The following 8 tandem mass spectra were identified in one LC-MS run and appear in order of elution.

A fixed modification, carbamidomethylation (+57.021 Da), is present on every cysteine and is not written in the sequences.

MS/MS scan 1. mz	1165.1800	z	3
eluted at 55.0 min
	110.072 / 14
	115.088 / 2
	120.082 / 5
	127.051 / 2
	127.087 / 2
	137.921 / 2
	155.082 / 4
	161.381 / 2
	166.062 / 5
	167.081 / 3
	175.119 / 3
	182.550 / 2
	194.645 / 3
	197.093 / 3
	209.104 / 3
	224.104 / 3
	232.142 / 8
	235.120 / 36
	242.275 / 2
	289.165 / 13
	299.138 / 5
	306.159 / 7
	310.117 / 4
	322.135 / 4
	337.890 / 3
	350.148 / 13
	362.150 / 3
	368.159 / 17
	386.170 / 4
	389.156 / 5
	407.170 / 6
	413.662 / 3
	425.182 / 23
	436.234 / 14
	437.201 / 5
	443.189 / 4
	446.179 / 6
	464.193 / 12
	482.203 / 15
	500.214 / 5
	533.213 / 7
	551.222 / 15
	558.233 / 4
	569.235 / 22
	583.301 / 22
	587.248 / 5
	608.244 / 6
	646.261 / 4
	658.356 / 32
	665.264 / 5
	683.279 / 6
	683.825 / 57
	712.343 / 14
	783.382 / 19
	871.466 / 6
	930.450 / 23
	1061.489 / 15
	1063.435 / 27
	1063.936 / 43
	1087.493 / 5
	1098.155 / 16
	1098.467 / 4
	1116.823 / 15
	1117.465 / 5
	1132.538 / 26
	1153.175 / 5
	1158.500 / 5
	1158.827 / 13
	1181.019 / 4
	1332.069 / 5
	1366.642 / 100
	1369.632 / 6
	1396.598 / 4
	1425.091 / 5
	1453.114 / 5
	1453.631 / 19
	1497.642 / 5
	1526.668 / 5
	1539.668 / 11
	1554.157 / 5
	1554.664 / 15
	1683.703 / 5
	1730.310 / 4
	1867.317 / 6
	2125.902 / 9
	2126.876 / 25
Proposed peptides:
1. [Acetyl]-SGPSGGSGGGANGTSFSYTFHGDPHAMFAEFFGGR - fairly confident
Interpreted peaks: immonium H (110.072) | immonium F (120.082) | y_1 (175.119) | y_2 (232.142) | y_3 (289.165) | internal GPSG (299.138) | internal PHA (306.159) | internal HGD (310.117) | internal DPH (350.148) | internal PSGGS (386.170) | internal HGDP (407.170) | y_4 (436.234) | internal PHAM (437.201) | internal PSGGSG (443.189) | y_5 (583.301) | y_12^2 (683.825) | y_6 (712.343) | y_7 (783.382) | y_8 (930.450) | y_9 (1061.489) | y_19^2 (1087.493) | y_10 (1132.538) | y_24-NH3^2 (1332.069) | y_12 (1366.642)

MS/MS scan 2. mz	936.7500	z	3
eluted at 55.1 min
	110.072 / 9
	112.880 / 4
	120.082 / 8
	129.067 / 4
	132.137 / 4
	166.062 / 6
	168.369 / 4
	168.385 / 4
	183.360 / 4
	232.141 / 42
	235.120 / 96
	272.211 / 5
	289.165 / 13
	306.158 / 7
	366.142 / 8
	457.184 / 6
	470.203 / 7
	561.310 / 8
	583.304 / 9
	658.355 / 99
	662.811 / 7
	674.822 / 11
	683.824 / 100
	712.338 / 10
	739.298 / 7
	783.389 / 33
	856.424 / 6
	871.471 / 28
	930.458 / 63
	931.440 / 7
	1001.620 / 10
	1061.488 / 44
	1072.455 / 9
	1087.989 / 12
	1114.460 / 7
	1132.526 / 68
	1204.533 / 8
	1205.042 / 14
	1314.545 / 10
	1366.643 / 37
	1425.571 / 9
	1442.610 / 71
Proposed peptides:
1. GANGTSFSYTFHGDPHAMFAEFFGGR - fairly confident
Interpreted peaks: immonium H (110.072) | immonium F (120.082) | b_2 (129.067) | y_2 (232.141) | internal PH (235.120) | y_3 (289.165) | internal PHA (306.158) | internal FHGD (457.184) | b_6-H2O (470.203) | y_5 (583.304) | y_12-H2O^2 (674.822) | y_12^2 (683.824) | y_6 (712.338) | y_7 (783.389) | y_8 (930.458) | y_9 (1061.488) | y_10 (1132.526) | y_21^2 (1204.533) | y_21^2 13C (1205.042) | y_12 (1366.643) | b_14-NH3 (1425.571) | b_14 (1442.610)

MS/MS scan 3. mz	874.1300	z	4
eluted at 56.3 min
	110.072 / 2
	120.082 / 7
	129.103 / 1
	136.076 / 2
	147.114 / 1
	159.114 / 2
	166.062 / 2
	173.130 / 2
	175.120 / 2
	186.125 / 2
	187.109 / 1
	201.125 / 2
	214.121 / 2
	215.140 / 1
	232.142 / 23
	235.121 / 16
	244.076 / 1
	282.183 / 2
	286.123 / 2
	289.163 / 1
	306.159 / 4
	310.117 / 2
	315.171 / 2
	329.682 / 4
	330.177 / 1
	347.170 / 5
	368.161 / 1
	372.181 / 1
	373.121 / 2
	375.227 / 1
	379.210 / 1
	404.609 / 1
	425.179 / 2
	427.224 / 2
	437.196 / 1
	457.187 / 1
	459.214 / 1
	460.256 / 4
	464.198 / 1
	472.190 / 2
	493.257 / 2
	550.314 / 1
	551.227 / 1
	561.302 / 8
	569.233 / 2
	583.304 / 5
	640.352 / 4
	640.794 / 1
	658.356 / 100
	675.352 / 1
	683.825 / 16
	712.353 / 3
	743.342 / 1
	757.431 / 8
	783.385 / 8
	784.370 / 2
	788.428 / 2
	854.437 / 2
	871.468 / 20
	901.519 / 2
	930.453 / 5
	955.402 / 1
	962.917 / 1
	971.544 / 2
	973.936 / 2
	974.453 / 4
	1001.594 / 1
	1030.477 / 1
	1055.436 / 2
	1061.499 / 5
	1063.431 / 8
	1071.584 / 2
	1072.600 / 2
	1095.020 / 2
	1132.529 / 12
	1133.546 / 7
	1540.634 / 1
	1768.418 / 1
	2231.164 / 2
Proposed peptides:
1. [Acetyl]-SGPSGGSGGGANGTSFSYTFHGDPHAMFAEFFGGR - fairly confident
Interpreted peaks: immonium H (110.072) | immonium F (120.082) | immonium Y (136.076) | y_1 (175.120) | y_2 (232.142) | y_3 (289.163) | internal PHA (306.159) | internal HGD (310.117) | internal PHAM (437.196) | internal FHGD (457.187) | y_5 (583.304) | y_12^2 (683.825) | y_6 (712.353) | y_7 (783.385) | y_8 (930.453) | b_23-H2O^2 (1055.436) | y_9 (1061.499) | y_10 (1132.529)

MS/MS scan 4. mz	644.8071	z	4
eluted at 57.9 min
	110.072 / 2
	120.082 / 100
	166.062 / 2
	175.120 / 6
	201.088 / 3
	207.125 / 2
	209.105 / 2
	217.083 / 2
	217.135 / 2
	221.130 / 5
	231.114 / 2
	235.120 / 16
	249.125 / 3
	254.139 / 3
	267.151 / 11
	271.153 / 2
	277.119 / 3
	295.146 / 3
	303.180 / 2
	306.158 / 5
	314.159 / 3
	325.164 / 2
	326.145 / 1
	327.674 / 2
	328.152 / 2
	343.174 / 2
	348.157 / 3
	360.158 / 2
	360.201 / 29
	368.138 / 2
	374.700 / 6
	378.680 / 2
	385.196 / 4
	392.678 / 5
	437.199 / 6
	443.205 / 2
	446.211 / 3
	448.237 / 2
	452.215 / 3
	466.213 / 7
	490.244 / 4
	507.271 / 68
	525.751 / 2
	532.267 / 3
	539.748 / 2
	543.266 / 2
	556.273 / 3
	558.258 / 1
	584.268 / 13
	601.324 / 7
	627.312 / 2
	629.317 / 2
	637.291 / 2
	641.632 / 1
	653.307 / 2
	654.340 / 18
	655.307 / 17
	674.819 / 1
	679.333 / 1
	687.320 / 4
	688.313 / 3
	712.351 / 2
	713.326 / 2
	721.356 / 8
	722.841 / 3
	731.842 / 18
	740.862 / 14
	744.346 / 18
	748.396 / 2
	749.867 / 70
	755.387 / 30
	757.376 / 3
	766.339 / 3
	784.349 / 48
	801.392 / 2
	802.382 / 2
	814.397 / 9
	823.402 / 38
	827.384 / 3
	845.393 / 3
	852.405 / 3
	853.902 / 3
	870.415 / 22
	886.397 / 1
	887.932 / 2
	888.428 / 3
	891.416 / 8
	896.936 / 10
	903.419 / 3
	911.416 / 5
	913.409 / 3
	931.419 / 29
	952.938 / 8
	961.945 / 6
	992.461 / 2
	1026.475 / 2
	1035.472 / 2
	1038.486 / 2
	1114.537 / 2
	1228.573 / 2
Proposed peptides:
1. PHAMFAEFFGGRNPFDTFFGQR - confident
Interpreted peaks: immonium H (110.072) | immonium F (120.082) | y_1 (175.120) | internal AE (201.088) | a_2 (207.125) | internal HA (209.105) | internal DT (217.083) | internal TF-CO (221.130) | internal TF-H2O (231.114) | b_2 (235.120) | internal TF (249.125) | y_4^2 (254.139) | internal FF-CO (267.151) | internal RN (271.153) | internal EF (277.119) | internal FF (295.146) | y_2 (303.180) | b_3 (306.158) | y_5^2 (327.674) | y_3-NH3 (343.174) | internal FAE (348.157) | internal PFD (360.158) | y_3 (360.201) | internal GGRN (385.196) | b_7^2 (392.678) | b_4 (437.199) | b_8^2 (466.213) | y_4-NH3 (490.244) | y_4 (507.271) | b_9^2 (539.748) | a_5 (556.273) | b_5 (584.268) | a_6 (627.312) | b_6-H2O (637.291) | b_17^3 (641.632) | y_5 (654.340) | b_6 (655.307) | b_12^2 (674.819) | y_12-H2O^2 (712.351) | y_12^2 (721.356) | b_13-H2O^2 (722.841) | b_13^2 (731.842) | y_13-H2O^2 (740.862) | y_13^2 (749.867) | y_6 (755.387) | b_7-H2O (766.339) | b_7 (784.349) | y_14-H2O^2 (814.397) | y_14^2 (823.402) | b_15-NH3^2 (845.393) | y_7-H2O (852.405) | b_15^2 (853.902) | y_7 (870.415) | y_15-H2O^2 (887.932) | y_15-NH3^2 (888.428) | y_15^2 (896.936) | a_8 (903.419) | b_16^2 (911.416) | b_8-H2O (913.409) | b_8 (931.419) | b_17-H2O^2 (952.938) | b_17^2 (961.945) | b_18-H2O^2 (1026.475) | b_18^2 (1035.472) | y_9 (1114.537) | y_10 (1228.573)

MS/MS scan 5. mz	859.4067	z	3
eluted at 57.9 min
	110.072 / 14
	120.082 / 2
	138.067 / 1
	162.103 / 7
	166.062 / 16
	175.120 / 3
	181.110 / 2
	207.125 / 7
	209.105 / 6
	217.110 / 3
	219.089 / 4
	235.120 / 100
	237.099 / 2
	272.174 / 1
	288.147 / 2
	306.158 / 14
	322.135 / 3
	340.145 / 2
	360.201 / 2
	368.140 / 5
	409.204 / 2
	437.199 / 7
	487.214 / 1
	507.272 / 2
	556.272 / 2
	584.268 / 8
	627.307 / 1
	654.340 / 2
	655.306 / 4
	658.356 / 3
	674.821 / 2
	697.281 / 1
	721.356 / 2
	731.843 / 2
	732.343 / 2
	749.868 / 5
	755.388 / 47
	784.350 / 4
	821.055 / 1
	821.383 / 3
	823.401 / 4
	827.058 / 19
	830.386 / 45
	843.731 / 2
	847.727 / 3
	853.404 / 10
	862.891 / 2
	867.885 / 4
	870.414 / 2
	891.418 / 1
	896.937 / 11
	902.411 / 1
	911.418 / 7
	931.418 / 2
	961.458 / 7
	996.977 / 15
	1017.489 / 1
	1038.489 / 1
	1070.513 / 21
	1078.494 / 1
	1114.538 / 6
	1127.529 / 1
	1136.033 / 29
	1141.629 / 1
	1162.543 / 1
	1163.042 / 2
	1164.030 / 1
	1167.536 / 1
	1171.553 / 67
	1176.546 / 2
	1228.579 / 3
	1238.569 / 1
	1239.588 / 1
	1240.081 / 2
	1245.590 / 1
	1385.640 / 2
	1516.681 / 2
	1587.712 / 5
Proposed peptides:
1. PHAMFAEFFGGRNPFDTFFGQR - confident
Interpreted peaks: immonium H (110.072) | immonium F (120.082) | y_1 (175.120) | internal HA-CO (181.110) | a_2 (207.125) | internal HA (209.105) | b_2-H2O (217.110) | b_2 (235.120) | b_3-H2O (288.147) | b_3 (306.158) | internal HAM (340.145) | y_3 (360.201) | a_4 (409.204) | b_4 (437.199) | internal HAMF (487.214) | y_4 (507.272) | a_5 (556.272) | b_5 (584.268) | a_6 (627.307) | y_5 (654.340) | b_6 (655.306) | b_12^2 (674.821) | y_12^2 (721.356) | b_13^2 (731.843) | b_13^2 13C (732.343) | y_13^2 (749.868) | y_6 (755.388) | b_7 (784.350) | y_14^2 (823.401) | y_21^3 (827.058) | parent-H2O^3 (853.404) | y_7 (870.414) | y_15^2 (896.937) | b_16-H2O^2 (902.411) | b_16^2 (911.418) | b_8 (931.418) | y_16^2 (961.458) | y_17^2 (996.977) | y_8 (1017.489) | y_18^2 (1070.513) | b_9 (1078.494) | y_9 (1114.538) | y_19-NH3^2 (1127.529) | y_19^2 (1136.033) | y_20-H2O^2 (1162.543) | y_20-NH3^2 (1163.042) | y_20^2 (1171.553) | y_10 (1228.579) | y_21^2 (1240.081)

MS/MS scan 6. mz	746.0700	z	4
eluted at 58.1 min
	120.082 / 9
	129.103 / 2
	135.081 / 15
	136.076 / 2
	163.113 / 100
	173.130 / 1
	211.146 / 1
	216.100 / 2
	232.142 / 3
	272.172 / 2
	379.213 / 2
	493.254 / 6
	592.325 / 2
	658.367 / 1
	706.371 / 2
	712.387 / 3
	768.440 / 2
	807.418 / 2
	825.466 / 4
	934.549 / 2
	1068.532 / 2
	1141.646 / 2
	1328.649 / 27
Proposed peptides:
1. GEEGMDIDDPFSGFPMGMGGFTNVNFGR - fairly confident
Interpreted peaks: immonium F (120.082) | y_2 (232.142) | y_3 (379.213) | y_4 (493.254) | y_5 (592.325) | y_6 (706.371) | y_7 (807.418) | y_10 (1068.532)

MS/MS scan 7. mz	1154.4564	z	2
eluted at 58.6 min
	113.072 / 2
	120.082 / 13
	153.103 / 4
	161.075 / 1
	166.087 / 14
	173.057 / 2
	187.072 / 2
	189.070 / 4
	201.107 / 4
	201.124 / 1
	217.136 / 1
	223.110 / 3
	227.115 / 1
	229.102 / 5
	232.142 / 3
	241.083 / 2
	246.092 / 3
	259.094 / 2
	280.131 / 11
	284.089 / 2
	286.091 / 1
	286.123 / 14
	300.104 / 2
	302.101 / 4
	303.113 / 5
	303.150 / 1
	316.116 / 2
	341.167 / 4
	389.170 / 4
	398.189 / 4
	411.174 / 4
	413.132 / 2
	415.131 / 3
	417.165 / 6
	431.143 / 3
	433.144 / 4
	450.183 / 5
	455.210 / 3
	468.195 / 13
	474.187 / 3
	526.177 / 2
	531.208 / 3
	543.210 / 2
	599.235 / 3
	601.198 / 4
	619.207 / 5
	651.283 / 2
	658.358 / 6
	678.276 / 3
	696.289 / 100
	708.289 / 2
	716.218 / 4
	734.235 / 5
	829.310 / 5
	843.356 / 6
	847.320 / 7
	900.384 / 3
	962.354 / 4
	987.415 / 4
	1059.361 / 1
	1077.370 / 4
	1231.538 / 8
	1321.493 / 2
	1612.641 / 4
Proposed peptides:
1. N[Deamidated]GEEGMDIDDPFSGFPMGMGGF - confident
Interpreted peaks: immonium F (120.082) | internal GM-CO (161.075) | y_1 (166.087) | b_2 (173.057) | internal GE (187.072) | internal GM (189.070) | internal PM-CO (201.107) | y_2 (223.110) | internal PM (229.102) | internal EE-H2O (241.083) | internal GMG (246.092) | internal EE (259.094) | y_3 (280.131) | b_3-H2O (284.089) | internal PMG (286.123) | b_3 (302.101) | internal GMGG (303.113) | internal GEE (316.116) | y_4 (411.174) | b_4-H2O (413.132) | internal PMGM (417.165) | b_4 (431.143) | internal EGMD (433.144) | y_5 (468.195) | internal PMGMG (474.187) | internal PMGMGG (531.208) | y_6 (599.235) | b_6-H2O (601.198) | b_6 (619.207) | y_7 (696.289) | b_7-H2O (716.218) | b_7 (734.235) | b_8-H2O (829.310) | y_8 (843.356) | b_8 (847.320) | y_9 (900.384) | b_9 (962.354) | y_10 (987.415) | b_10-H2O (1059.361) | b_10 (1077.370) | y_12 (1231.538) | b_12 (1321.493) | b_15 (1612.641)

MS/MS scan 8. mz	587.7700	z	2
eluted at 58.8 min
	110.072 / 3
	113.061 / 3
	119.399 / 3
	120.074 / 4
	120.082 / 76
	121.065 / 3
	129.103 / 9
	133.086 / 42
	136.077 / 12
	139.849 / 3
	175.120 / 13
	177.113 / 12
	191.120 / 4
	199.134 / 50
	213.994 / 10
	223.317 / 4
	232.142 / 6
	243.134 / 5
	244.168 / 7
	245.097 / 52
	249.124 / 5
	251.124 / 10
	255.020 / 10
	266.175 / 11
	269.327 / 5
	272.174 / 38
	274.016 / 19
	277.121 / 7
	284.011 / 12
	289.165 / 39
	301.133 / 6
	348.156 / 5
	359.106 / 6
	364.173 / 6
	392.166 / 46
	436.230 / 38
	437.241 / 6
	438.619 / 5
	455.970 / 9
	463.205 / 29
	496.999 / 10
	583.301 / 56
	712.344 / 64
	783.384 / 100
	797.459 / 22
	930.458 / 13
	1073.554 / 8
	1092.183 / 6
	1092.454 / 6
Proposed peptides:
1. [Acetyl]-AMFAEFFGGR - fairly confident
Interpreted peaks: immonium F (120.082) | y_1 (175.120) | y_2 (232.142) | b_2 (245.097) | internal EF-CO (249.124) | internal EF (277.121) | y_3 (289.165) | internal FAE (348.156) | a_3 (364.173) | b_3 (392.166) | y_4 (436.230) | b_4 (463.205) | y_5 (583.301) | y_6 (712.344) | y_7 (783.384) | y_8 (930.458)

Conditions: Taxon: Homo sapiens. The spectra were recorded with HCD fragmentation.